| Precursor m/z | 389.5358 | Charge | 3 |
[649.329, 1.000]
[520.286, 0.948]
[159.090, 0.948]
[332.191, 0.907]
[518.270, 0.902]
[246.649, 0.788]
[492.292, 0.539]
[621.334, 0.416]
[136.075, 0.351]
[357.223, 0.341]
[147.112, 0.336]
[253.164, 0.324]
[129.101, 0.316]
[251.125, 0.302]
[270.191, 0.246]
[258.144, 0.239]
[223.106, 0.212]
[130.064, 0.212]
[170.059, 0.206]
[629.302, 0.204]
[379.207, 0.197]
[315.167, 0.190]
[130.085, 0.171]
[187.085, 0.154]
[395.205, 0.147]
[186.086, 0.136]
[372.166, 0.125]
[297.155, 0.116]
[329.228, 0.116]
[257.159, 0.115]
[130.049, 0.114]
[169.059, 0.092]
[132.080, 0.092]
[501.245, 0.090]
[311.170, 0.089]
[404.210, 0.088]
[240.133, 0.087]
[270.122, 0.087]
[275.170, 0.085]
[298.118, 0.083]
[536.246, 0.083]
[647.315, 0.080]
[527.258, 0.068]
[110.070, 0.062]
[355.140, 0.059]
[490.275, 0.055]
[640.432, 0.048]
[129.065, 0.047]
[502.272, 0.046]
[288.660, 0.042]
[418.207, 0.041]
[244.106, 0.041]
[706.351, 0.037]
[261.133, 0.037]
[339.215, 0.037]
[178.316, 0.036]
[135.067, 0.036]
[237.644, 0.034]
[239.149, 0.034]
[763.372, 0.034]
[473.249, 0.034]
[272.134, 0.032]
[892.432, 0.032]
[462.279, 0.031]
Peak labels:
147.11 y1
275.17 y2
332.19 y3
518.27 y4
647.32 y5
527.26 y8^2+
270.19 b2
357.22 b3
520.29 b4
649.33 b5
418.21 b6^2+
892.43 b7
129.10 y1-18
130.09 y1-17
257.16 y2-18
258.14 y2-17
315.17 y3-17
501.25 y4-17
251.13 y4-17^2+
629.30 y5-18
253.16 b2-17
339.22 b3-18
502.27 b4-18
329.23 a3
492.29 a4
621.33 a5
186.09 internal-GQ
244.11 internal-WG
372.17 internal-WGQ
536.25 internal-RSYE
136.08 imm Y
159.09 imm W
Best candidate: LRSYEWGQK
Posterior probability: 99%
Precursor mass error: -2.1 ppm
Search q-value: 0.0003
Order taken from the database: none

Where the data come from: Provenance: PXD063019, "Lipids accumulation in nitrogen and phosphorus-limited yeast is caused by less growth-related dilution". Species listed for the study: Yarrowia lipolytica and Rhodotorula toruloides. Sample details: strain: IFO0880; material: cells; method: label-free data-dependent acquisition, Orbitrap Fusion Lumos. Digestion was done with trypsin. Fragmentation: HCD.